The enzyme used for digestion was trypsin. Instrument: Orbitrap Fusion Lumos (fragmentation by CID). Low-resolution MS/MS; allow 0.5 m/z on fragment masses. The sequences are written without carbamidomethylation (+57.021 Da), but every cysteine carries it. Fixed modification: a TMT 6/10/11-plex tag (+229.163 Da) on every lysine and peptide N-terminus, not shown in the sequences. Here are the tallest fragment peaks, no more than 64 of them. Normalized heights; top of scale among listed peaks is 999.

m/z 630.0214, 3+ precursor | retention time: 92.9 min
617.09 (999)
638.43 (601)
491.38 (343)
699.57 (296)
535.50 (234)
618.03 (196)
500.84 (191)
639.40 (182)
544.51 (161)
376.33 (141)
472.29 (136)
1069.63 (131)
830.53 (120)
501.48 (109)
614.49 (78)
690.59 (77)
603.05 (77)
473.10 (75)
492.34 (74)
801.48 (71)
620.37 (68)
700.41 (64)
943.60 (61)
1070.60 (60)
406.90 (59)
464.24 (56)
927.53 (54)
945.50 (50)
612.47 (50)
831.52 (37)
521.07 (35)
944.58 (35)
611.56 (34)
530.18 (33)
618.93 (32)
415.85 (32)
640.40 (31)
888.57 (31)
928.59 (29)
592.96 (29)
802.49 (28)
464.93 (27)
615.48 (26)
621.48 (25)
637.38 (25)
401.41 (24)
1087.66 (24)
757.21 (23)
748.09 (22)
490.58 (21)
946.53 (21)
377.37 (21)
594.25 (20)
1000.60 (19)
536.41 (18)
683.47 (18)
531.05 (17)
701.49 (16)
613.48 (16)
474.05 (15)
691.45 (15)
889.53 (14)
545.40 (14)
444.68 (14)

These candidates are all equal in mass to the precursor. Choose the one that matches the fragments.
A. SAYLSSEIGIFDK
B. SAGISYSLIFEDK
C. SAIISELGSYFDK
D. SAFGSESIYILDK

Which one? C, SAIISELGSYFDK. The b and y ion matches total 4 for A, 3 for B, 19 for C and 3 for D.

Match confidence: near certain, 99%
Peak identities: {"376.33": "y1", "377.37": "y1 iso1", "415.85": "b6++", "472.29": "b7++", "491.38": "y2", "492.34": "y2 iso1", "500.84": "b8++", "535.50": "b9-H2O++", "544.51": "b9++", "614.49": "b4", "615.48": "b4 iso1", "617.09": "b10-H2O++", "620.37": "y3-H2O", "638.43": "y3", "639.40": "y3 iso1", "699.57": "b11++", "801.48": "y4", "802.49": "y4 iso1", "830.53": "b6", "831.52": "b6 iso1", "888.57": "y5", "889.53": "y5 iso1", "927.53": "y6-H2O", "928.59": "y6-H2O iso1", "943.60": "b7", "944.58": "b7 iso1", "945.50": "y6", "946.53": "y6 iso1", "1000.60": "b8", "1069.63": "b9-H2O", "1070.60": "b9-H2O iso1", "1087.66": "b9"}